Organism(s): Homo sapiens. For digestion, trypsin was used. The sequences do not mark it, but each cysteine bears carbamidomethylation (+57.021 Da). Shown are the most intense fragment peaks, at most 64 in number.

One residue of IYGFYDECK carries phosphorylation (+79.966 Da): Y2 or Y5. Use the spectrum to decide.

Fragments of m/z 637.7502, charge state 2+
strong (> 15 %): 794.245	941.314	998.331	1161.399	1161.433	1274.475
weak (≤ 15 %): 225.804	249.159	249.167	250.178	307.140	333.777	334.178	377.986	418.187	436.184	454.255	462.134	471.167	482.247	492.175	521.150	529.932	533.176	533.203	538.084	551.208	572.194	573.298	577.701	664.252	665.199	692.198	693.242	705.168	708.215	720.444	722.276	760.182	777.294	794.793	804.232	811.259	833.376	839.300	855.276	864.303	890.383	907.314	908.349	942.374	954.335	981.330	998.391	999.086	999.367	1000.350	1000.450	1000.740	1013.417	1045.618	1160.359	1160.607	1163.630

When tested against y_5 at 794.245, y_6 at 941.314 and y_7 at 998.331, the placement at Y5 holds and the placement at Y2 does not. The answer is Y5, corresponding to IYGFY[Phospho]DECK.

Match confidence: 90%
Annotated peaks:
- y_2, 307.140
- y_3, 436.184
- y_4, 551.208
- y_5, 794.245
- y_6, 941.314
- y_6 2+, 471.167
- y_7, 998.331
- y_8, 1161.399
- b_3, 334.178
- b_6, 839.300
- y_4-H2O, 533.203
- y_8-H2O 2+, 572.194
- a_2, 249.159
- prec, 1274.475